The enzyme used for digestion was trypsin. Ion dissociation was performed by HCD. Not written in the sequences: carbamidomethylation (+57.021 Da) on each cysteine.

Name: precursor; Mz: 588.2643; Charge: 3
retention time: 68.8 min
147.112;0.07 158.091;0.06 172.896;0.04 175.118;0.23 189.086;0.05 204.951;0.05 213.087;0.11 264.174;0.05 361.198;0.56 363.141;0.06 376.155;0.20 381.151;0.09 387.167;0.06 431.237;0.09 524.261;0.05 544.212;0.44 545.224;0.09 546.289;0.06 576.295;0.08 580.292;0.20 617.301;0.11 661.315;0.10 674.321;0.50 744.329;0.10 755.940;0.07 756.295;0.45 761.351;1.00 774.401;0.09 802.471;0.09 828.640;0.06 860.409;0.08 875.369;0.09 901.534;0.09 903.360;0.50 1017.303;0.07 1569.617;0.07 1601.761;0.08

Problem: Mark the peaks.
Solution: y1 +R 175.118 | y3 +QQ 431.237 | y5 +GE 617.301 | y6 +G 674.321 | y7 +S 761.351 | y8 +V 860.409 | b3 +HDQ 381.151 | b4 +Y 544.212 | b6 +PD 756.295 | b7 +F 903.360 | y1-NH3 158.091 | y7-NH3 744.329 | b3-H2O 363.141 | a7 875.369 | PD internal 213.087

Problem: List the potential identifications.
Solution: HDQYPDFVSGGEQQR, near certain, 99%

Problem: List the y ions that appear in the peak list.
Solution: y1, y3, y5, y6, y7 and y8.

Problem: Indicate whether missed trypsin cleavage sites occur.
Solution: None present.